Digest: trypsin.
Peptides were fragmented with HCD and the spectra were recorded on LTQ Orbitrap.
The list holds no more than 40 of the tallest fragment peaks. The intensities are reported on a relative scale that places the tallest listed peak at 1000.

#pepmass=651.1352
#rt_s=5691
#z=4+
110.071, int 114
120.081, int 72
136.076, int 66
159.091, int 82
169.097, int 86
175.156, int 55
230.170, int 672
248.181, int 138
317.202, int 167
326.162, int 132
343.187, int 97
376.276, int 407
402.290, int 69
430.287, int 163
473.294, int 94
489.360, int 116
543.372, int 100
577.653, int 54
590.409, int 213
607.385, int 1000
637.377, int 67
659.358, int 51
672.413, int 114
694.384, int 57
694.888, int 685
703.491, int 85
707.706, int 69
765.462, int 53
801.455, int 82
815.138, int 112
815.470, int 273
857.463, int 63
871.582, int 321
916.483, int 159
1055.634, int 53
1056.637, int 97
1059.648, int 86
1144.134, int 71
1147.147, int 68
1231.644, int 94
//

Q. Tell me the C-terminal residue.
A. Lysine, symbol K.

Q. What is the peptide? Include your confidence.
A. [+229.1629]-SILEEDK[+229.1629]DWRPAITIK[+229.1629]
Chance of being right: 0.99

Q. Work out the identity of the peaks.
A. Imm-W at 159.091 | internal PA at 169.097 | cleaved tag at 230.170 | b(1) at 317.202 | internal WR at 343.187 | y(1) at 376.276 | a(2) at 402.290 | b(2) at 430.287 | internal DK[+229.1629] at 473.294 | y(2) at 489.360 | b(3) at 543.372 | b(10) 3+ at 577.653 | y(3) at 590.409 | y(8) 2+ at 607.385 | b(7) 2+ at 637.377 | b(4) at 672.413 | b(8) 2+ at 694.888 | y(4) at 703.491 | b(5) at 801.455 | internal K[+229.1629]DWR at 815.470 | b(10)-NH3 2+ at 857.463 | y(6) at 871.582 | b(6) at 916.483

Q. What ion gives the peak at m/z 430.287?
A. The peak at m/z 430.287 is b(2): the first 2 residues (SI), charge 1+.